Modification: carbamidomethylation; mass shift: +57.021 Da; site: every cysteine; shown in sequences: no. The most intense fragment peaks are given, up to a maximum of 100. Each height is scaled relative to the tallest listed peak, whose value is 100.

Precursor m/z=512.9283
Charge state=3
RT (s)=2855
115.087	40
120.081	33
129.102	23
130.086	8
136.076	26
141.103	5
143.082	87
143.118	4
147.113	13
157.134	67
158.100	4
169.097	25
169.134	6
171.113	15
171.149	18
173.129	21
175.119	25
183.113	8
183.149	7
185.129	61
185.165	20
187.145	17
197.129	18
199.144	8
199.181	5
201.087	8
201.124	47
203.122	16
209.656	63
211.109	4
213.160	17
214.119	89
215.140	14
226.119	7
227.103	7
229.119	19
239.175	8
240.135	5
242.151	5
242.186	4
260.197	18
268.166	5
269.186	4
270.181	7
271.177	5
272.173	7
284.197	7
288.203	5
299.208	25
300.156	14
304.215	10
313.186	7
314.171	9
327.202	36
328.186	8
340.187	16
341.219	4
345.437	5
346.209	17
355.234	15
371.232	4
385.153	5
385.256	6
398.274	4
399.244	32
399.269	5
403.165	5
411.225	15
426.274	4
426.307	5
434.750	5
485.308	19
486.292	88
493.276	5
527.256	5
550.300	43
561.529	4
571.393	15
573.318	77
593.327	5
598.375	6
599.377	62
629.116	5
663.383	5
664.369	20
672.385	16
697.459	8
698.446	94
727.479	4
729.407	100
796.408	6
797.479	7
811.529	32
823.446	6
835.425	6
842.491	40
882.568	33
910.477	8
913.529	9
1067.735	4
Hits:
* VVELCTGDLGFGAAK - 0.90
Formula: C67H109N17O22S; Precursor error: -1.5 ppm; Share of listed intensity explained: 12%; Backbone bonds with an ion: 8 of 14; Species: Synechocystis sp.; Precursor neutral mass: 1535.763 Da; Stretches of unproven order: L4-T6, G7-D8, G12-A14
Peak labels: 147.113 y1; 346.209 y4; 493.276 y5; 550.300 y6; 663.383 y7; 835.425 y9; 199.144 b2; 328.186 b3; 129.102 y1-H2O; 130.086 y1-NH3; 201.124 y2-NH3; 271.177 y3-H2O; 171.149 a2; 120.081 imm F

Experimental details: The sample was obtained from Synechocystis sp. PCC 6803 substr. GT-I. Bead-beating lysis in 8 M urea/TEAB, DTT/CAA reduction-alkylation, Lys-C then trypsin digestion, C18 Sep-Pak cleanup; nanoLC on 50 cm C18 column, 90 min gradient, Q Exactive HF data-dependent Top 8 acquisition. Recorded for this sample: strain: PCC 6803 substrain GT-I; material: cells; medium: BG-11; setting: turbidostat photobioreactor, artificial day-night light regime, 7% CO2. The digestion used trypsin. Mass spectrometer: Q Exactive HF. Fragmentation method: HCD.